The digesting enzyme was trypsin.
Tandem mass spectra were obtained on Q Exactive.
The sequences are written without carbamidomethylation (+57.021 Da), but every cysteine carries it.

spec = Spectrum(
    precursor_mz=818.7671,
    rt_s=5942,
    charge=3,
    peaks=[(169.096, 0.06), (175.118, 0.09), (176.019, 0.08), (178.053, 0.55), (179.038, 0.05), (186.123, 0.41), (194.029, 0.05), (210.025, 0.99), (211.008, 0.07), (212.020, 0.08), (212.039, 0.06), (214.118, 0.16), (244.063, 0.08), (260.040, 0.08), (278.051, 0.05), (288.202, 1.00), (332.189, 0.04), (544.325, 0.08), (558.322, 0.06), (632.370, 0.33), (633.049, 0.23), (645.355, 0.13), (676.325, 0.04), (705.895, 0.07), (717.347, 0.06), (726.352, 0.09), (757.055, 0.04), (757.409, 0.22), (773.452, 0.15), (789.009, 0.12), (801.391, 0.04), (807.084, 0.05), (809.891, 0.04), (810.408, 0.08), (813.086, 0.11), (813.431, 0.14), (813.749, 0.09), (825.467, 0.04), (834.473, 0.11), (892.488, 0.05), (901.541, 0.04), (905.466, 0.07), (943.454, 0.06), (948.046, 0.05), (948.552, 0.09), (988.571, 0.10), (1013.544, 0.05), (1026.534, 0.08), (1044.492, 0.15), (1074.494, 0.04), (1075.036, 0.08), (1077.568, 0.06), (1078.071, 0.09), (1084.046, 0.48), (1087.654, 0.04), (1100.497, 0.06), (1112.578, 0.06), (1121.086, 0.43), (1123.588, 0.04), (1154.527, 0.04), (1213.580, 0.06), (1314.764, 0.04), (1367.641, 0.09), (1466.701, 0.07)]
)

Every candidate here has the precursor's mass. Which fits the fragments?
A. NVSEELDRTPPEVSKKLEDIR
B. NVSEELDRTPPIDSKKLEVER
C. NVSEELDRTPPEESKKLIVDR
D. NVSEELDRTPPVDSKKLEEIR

Which one? A, NVSEELDRTPPEVSKKLEDIR. A count of matched b and y ions gives 20 for A, 15 for B, 11 for C and 10 for D.

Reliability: secure
Marked peaks: y1 at 175.12 | y2 at 288.20 | y5 at 645.36 | y6 at 773.45 | y7 at 901.54 | y8 at 988.57 | y9 at 1087.65 | y9^2 at 544.33 | y12^2 at 705.90 | y14^2 at 834.47 | y18^2 at 1077.57 | y19^2 at 1121.09 | b2 at 214.12 | b8 at 943.45 | b9 at 1044.49 | b12 at 1367.64 | b13 at 1466.70 | b16^2 at 905.47 | b18^2 at 1026.53 | b19^2 at 1084.05 | y14-H2O^2 at 825.47 | y19-NH3^2 at 1112.58 | b19-H2O^2 at 1075.04 | a2 at 186.12 | parent-NH3^3 at 813.09 | y18^2 isotope at 1078.07